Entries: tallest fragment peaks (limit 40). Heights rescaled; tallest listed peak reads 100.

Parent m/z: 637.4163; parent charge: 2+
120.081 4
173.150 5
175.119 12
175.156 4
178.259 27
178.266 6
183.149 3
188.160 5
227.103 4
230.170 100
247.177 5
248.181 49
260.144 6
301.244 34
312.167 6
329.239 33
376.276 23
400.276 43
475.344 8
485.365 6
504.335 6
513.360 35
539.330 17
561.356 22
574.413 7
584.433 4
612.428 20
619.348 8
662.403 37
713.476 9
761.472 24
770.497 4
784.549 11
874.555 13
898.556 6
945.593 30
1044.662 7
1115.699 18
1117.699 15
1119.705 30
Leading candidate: (+229.16)-VALVTGQK(+229.16) [near certain, 99%]
Mods: a TMT 6/10/11-plex tag on the N-terminus and a TMT 6/10/11-plex tag on K8; Calculated mass: 1272.8171 Da; Explained intensity: 64%; Bond coverage: 7 of 7; Precursor neutral mass: 1272.818 Da; Residues whose order the peaks leave open: none
Assignments: 230.170 cleaved tag, 301.244 a1, 329.239 b1, 376.276 y1, 400.276 b2, 485.365 a3, 504.335 y2, 513.360 b3, 561.356 y3, 584.433 a4, 612.428 b4, 662.403 y4, 713.476 b5, 761.472 y5, 770.497 b6, 874.555 y6, 898.556 b7, 945.593 y7

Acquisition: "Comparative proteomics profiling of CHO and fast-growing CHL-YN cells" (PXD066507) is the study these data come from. Species of origin: Cricetulus griseus. Conditions of this sample: tmt channels: CHO-K1-IgG cells, CHL-YN-IgG cells, lung tissue (triplicates); fraction: 23. Digestion: trypsin. The spectra come from Orbitrap Fusion Lumos, and fragmentation was by HCD.